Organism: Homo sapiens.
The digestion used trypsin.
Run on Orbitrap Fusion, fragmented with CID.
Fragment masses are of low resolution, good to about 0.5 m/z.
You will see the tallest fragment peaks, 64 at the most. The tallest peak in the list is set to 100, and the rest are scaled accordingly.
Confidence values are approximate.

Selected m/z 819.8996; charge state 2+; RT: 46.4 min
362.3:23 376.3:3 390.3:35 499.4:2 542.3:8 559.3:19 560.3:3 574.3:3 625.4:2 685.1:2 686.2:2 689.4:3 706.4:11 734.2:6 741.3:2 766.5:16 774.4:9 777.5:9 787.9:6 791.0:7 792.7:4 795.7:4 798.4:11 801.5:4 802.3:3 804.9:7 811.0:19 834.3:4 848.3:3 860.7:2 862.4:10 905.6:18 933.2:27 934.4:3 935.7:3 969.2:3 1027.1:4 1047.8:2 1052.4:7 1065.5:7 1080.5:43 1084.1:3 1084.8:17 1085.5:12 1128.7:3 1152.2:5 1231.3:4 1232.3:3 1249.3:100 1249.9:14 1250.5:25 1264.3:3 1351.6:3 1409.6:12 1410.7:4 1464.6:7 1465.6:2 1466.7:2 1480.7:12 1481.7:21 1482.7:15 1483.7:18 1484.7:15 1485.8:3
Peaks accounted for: [(559.3, "y5"), (777.5, "y7 +AF"), (905.6, "y9 +GA"), (1065.5, "y10 +C[+57.0215]"), (1249.3, "y12 +PS"), (625.4, "y12++"), (390.3, "b1 +[+229.1629]-C[+57.0215]"), (574.3, "b3 +PS"), (734.2, "b4 +C[+57.0215]"), (862.4, "b6 +GA"), (933.2, "b7 +A"), (1080.5, "b8 +F"), (1351.6, "b11 +PSS"), (1464.6, "b12 +L"), (542.3, "y5-NH3"), (689.4, "y6-NH3"), (362.3, "a1"), (834.3, "a6"), (1052.4, "a8"), (706.4, "y6 or a4"), (811.0, "p-H2O++"), (560.3, "y5 13C"), (934.4, "b7 13C"), (1465.6, "b12 13C")]
Candidates:
1. [+229.1629]-C[+57.0215]PSC[+57.0215]GAAFPSSLR	99%
Formula: C66[13C]4H112N19[15N]O21S2 | Calculated mass: 1637.7857 Da | Error: -0.6 ppm | Share of listed intensity explained: 56% | Cleavages seen: 8 of 12 | Protein: Zinc finger protein 574 (ZNF574, Q6ZN55) | Protein positions: 638-650 | Precursor neutral mass: 1637.785 Da